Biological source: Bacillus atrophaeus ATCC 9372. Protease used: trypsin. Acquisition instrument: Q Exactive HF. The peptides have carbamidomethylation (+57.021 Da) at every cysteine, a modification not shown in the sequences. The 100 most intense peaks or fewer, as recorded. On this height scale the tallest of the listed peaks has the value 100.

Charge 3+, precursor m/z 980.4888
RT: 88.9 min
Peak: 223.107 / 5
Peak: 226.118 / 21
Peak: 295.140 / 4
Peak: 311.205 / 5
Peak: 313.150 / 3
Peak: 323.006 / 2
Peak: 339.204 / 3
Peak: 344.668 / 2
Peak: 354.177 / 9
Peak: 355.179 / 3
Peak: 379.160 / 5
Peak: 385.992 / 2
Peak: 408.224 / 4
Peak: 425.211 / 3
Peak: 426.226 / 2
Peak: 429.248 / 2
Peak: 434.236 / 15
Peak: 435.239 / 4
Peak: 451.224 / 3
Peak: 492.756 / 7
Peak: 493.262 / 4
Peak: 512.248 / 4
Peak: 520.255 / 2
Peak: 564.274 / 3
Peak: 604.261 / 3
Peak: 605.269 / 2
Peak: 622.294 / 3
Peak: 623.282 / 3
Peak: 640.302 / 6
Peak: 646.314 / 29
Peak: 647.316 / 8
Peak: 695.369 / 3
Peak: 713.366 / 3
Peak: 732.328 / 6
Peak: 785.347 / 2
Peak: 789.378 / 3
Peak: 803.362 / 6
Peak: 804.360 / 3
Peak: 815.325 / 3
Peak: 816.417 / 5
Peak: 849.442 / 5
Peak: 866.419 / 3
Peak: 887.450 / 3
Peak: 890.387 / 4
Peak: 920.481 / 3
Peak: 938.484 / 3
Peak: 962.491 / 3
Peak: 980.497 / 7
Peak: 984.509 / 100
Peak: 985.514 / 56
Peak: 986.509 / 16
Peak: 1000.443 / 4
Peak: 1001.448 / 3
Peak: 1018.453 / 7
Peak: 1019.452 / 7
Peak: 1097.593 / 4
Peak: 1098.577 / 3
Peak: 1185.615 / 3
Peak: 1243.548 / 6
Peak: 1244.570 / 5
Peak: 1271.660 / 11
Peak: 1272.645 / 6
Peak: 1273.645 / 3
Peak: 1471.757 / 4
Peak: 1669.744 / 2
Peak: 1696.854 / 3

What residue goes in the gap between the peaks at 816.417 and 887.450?
Between the peaks lies a gap of 71.033, matching alanine (A), for which the residue mass is 71.037.

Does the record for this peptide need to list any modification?
Nope.

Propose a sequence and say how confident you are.
SYQPQQASQPQPQSISSIPAGIPDGTTR
Probability correct: 0.99

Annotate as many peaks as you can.
ion	m/z
a2	223.107
QP internal	226.118
SQP-H2O internal	295.140
SQP internal	313.150
QPQ internal	354.177
QPQ internal iso1	355.179
b3	379.160
PQQA internal	425.211
y4	434.236
y4 iso1	435.239
QPQP internal	451.224
y10++	492.756
y10++ iso1	493.262
b5	604.261
PQQASQ internal	640.302
y6	646.314
y6 iso1	647.316
b6	732.328
b7-H2O	785.347
b7	803.362
b7 iso1	804.360
y8	816.417
y9	887.450
b8	890.387
y10	984.509
y10 iso1	985.514
y10 iso2	986.509
b9-H2O	1000.443
b9-H2O iso1	1001.448
b9	1018.453
b9 iso1	1019.452
y11	1097.593
b11	1243.548
y13	1271.660
y25-NH3++	1272.645
y15	1471.757
y17	1696.854